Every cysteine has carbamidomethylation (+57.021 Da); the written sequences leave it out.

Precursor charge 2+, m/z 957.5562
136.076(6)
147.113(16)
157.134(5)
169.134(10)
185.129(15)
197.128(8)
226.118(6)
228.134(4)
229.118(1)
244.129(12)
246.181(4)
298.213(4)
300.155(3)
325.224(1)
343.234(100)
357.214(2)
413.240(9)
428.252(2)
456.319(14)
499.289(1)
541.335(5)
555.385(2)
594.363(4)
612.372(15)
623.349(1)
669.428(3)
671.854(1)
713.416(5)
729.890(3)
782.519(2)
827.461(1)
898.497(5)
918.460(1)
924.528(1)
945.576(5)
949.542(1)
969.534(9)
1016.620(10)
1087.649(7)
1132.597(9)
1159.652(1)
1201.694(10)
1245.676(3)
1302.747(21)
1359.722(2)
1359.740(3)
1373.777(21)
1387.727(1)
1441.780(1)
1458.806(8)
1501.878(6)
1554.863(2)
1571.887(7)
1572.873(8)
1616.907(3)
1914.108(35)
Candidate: LAIDKATNAAYLNVIPVK
ID confidence: 99%
Modified residues: none
Theoretical neutral mass: 1913.0986 Da
Intensity explained: 95%
Cleavages seen: 16 of 17
Protein: Small ribosomal subunit protein uS5 (rps5p, A0A060HQ02)
Protein positions: 102-119
Measured neutral mass: 1913.098 Da
Stretches of unproven order: L1-A2
Ions assigned:
* 147.113 = y1
* 246.181 = y2
* 343.234 = y3
* 456.319 = y4
* 555.385 = y5
* 669.428 = y6
* 782.519 = y7
* 945.576 = y8
* 1016.620 = y9
* 1087.649 = y10
* 1201.694 = y11
* 1302.747 = y12
* 1373.777 = y13
* 1501.878 = y14
* 1616.907 = y15
* 185.129 = b2
* 298.213 = b3
* 413.240 = b4
* 541.335 = b5
* 612.372 = b6
* 713.416 = b7
* 827.461 = b8
* 898.497 = b9
* 969.534 = b10
* 1132.597 = b11
* 1245.676 = b12
* 623.349 = b12(2+)
* 1359.722 = b13
* 1458.806 = b14
* 729.890 = b14(2+)
* 1571.887 = b15
* 325.224 = y3-18
* 594.363 = b6-18
* 671.854 = b13-17(2+)
* 1441.780 = b14-17
* 1554.863 = b15-17
* 157.134 = a2
* 1914.108 = precursor
* 169.134 = internal PV-28
* 197.128 = internal PV
* 228.134 = internal LN
* 229.118 = internal ID
* 244.129 = internal DK
* 300.155 = internal AID
* 357.214 = internal IDK
* 428.252 = internal AIDK
* 136.076 = imm. Y

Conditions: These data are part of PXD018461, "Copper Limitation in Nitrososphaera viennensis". Sampled organism(s): Nitrososphaera viennensis EN76. Sample conditions: strain: EN76; material: cells; treatment: copper limitation (TETA chelator); time: 13 days; extract: TRIzol protein extract. Enzyme used for proteolysis: trypsin. MS/MS acquired on Q Exactive Plus. Fragment m/z values are singly charged equivalents where a charge could be assigned, and as recorded otherwise.